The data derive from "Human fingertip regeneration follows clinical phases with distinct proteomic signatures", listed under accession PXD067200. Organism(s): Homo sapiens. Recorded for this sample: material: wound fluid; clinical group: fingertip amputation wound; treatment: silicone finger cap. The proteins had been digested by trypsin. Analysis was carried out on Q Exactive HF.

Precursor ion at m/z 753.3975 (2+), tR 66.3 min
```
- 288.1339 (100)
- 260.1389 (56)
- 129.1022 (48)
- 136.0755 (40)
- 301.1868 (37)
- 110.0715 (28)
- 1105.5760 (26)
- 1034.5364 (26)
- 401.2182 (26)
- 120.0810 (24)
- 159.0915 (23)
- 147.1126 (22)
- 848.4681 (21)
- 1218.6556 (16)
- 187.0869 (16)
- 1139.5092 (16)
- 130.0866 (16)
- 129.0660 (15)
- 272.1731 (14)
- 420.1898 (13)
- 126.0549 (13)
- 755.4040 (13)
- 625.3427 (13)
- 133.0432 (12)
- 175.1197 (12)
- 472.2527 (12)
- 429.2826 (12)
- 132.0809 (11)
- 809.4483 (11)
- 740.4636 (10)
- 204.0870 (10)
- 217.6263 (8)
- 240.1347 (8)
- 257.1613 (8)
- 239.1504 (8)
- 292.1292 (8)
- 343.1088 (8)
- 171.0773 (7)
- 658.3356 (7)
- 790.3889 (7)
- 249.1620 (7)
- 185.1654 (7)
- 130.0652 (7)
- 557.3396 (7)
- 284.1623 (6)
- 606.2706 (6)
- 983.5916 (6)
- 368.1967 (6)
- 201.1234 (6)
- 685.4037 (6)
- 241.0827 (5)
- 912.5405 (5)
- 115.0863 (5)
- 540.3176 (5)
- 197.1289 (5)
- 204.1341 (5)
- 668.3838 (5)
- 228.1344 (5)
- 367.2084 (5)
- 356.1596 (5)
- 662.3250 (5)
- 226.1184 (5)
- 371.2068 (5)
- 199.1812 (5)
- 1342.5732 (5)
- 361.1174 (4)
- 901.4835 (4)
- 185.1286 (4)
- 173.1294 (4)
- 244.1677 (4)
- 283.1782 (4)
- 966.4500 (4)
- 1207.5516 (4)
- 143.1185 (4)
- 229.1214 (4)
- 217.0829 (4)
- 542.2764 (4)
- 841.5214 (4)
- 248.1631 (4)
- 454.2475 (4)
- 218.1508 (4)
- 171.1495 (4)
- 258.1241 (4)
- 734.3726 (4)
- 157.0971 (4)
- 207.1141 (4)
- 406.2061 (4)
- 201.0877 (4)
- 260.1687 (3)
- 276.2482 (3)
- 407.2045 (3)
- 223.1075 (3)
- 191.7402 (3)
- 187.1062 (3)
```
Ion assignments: y1+ 147.1126, y2+ 204.1341, y3+ 301.1868, y4+ 429.2826, y5+ 557.3396, y6+ 685.4037, y7+ 848.4681, y8+ 1034.5364, y9+ 1105.5760, y10+ 1218.6556, b2+ 288.1339, b3+ 401.2182, b4+ 472.2527, b5+ 658.3356, y1-H2O+ 129.1022, y1-NH3+ 130.0866, y2-NH3+ 187.1062, y3-H2O+ 283.1782, y3-NH3+ 284.1623, y5-NH3+ 540.3176, b4-H2O+ 454.2475, a2+ 260.1389, int(LA) 185.1286, int(QK) 257.1613, int(AW) 258.1241, int(YQ) 292.1292, int(WLA) 371.2068, int(YQQ) 420.1898, int(WYQQ) 606.2706, Y immonium 136.0755, W immonium 159.0915
Proposed sequence: TWLAWYQQKPGK (99%)
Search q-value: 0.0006
From protein: Immunoglobulin kappa light chain (P0DOX7)
Residues: 31-42
Precursor neutral mass: 1504.780 Da
Stretches of unproven order: T1-W2